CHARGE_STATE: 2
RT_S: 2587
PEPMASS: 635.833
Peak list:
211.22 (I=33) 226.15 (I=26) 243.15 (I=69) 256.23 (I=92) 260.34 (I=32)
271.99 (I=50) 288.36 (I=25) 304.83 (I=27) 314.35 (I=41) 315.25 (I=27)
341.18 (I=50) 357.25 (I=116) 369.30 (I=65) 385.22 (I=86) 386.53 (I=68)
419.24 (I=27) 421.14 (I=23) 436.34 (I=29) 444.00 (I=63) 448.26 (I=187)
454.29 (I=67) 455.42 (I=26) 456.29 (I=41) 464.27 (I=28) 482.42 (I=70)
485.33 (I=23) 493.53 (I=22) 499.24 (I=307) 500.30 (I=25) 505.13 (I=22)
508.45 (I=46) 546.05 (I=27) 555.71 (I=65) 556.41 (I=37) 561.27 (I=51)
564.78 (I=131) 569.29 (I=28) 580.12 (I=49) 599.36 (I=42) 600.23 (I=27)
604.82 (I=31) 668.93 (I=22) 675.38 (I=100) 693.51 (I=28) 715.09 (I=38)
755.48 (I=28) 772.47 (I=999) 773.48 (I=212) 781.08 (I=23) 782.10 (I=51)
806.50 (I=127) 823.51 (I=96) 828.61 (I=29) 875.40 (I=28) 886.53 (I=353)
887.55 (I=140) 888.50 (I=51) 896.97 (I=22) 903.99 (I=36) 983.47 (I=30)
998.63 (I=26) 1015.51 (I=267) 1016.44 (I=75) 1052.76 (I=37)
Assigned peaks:
- y2, 288.36
- y3, 448.26
- y4, 561.27
- y5, 675.38
- y6, 772.47
- y7, 886.53
- y8, 1015.51
- y9²⁺, 564.78
- b3, 256.23
- b4, 385.22
- b5, 499.24
- b8, 823.51
- b9, 983.47
- y6-NH3, 755.48
- b8-NH3, 806.50
- a4, 357.25
- b5 isotope, 500.30
- y6 isotope, 773.48
- y7 isotope, 887.55
- y8 isotope, 1016.44
Rank 1: AAIENPNLC[Carbamidomethyl]LR
Assignment confidence: high, 99%
PTMs: carbamidomethylation on C9
Elemental formula: C53H91N17O17S
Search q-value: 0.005
Cleavage: one end was not made by the enzyme
Order not fixed by the main ion series: L10-R11

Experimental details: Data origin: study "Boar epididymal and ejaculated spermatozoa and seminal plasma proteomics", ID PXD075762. The sample comes from Sus scrofa domesticus. Sample details: strain: Pietrain; material: epididymal spermatozoa; health: mature fertile; fraction: gel band 16; extract: SDS extraction, SDS-PAGE in-gel tryptic digest. Cleavage enzyme: trypsin. Instrument: LTQ Orbitrap Velos, CID. Fragment masses are of low resolution, good to about 0.5 m/z.